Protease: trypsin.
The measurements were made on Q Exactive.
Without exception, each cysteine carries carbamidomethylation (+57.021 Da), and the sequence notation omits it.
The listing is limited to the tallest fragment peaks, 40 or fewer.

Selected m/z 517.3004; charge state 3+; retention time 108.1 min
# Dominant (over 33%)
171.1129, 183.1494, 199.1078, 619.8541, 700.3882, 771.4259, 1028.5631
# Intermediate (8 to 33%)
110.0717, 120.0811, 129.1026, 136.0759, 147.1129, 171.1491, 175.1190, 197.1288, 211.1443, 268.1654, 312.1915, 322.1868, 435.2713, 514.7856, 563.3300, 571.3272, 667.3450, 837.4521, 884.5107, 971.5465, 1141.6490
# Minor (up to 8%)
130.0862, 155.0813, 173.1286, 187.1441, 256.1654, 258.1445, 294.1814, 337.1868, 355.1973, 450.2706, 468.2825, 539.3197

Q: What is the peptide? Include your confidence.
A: TPIPLGSLAHQIFR
Confidence in the match: high

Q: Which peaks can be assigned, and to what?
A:
ion	m/z
H immonium	110.0717
F immonium	120.0811
a2	171.1129
y1	175.1190
internal-PI-CO	183.1494
b2	199.1078
internal-PI	211.1443
internal-LGS	258.1445
internal-PLG	268.1654
b3-H2O	294.1814
b3	312.1915
y2	322.1868
internal-PLGS	355.1973
y3	435.2713
internal-PLGSL	468.2825
y9²⁺	514.7856
internal-PLGSLA	539.3197
y4	563.3300
y10²⁺	571.3272
y11²⁺	619.8541
y5	700.3882
y6	771.4259
y7	884.5107
y8	971.5465
y9	1028.5631
y10	1141.6490